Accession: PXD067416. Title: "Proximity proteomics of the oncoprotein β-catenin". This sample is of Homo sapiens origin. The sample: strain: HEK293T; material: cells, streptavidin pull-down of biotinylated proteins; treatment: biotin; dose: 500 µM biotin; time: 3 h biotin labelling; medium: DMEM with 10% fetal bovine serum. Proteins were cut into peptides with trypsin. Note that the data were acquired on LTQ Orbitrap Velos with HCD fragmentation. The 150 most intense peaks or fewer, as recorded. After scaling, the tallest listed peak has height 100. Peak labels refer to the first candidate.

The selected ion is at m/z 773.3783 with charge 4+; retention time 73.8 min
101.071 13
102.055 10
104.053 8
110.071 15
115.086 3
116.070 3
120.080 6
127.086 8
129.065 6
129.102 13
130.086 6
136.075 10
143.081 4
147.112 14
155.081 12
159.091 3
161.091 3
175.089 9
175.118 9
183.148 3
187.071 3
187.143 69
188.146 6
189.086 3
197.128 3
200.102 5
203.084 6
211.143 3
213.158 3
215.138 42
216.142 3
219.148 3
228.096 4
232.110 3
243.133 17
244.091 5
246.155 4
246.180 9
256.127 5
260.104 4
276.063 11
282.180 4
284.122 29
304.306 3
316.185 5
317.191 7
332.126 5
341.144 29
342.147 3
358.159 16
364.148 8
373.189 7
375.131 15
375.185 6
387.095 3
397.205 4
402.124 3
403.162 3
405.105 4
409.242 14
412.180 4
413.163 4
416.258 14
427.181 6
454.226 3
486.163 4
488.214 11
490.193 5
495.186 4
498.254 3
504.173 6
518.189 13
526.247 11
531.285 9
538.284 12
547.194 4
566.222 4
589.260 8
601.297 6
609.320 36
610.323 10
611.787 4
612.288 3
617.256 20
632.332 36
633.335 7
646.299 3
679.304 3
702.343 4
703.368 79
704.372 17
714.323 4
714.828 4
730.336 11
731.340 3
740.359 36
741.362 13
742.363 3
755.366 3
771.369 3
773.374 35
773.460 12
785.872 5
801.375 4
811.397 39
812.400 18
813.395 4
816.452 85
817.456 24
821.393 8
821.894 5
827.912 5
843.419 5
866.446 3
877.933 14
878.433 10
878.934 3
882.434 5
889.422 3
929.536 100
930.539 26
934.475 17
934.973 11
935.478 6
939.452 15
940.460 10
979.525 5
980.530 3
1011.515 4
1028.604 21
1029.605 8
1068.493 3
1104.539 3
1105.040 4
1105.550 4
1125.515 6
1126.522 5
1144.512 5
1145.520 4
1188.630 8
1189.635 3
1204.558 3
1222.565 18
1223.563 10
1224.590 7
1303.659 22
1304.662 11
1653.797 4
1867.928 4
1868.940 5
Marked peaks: {"187.143": "a2", "215.138": "b2", "811.397": "y7", "740.359": "y6", "609.320": "y5", "284.122": "internal PGE", "341.144": "internal PGEG", "1222.565": "y12", "812.400": "y7 M+1", "934.475": "b17^2", "939.452": "y9", "110.071": "H immonium", "409.242": "y3", "147.112": "y1", "877.933": "b16^2", "741.362": "y6 M+1", "101.071": "Q immonium", "129.102": "y1-18", "538.284": "y4", "934.973": "b17^2 M+1", "102.055": "E immonium", "1223.563": "y12 M+1", "610.323": "y5 M+1", "940.460": "y9 M+1", "878.433": "b16^2 M+1", "136.075": "Y immonium", "246.180": "y2", "364.148": "internal AEY", "104.053": "M immonium", "821.393": "b15^2", "188.146": "a2 M+1", "935.478": "b17^2 M+2", "130.086": "y1-17", "1125.515": "y11", "882.434": "y8", "821.894": "b15^2 M+1", "332.126": "internal MAE", "316.185": "b3", "785.872": "b14^2", "1868.940": "b17 M+1", "244.091": "internal GEG", "1126.522": "y11 M+1", "200.102": "internal GAA", "1105.550": "b21^2 M+2", "495.186": "internal MAEY", "813.395": "y7 M+2", "1867.928": "b17", "1011.515": "b19^2", "412.180": "internal PGEGA", "1105.040": "b21^2 M+1", "397.205": "internal LPGE", "611.787": "y12^2", "342.147": "internal PGEG M+1", "889.422": "b8", "1068.493": "y10", "216.142": "b2 M+1", "878.934": "b16^2 M+2", "612.288": "y12^2 M+1", "1104.539": "b21^2", "197.128": "b2-18", "742.363": "y6 M+2", "646.299": "b6", "403.162": "internal AMAE", "1204.558": "y12-18"}
Candidate: TLTSQDDKPLNYGHALLPGEGAAMAEYVK with an M+1 precursor
P(correct): 90%
Elemental formula: C136H213N35O45S | Calculated mass: 3088.5176 Da | Share of listed intensity explained: 43% | Cleavages seen: 19 of 28 | Protein's organism: Homo sapiens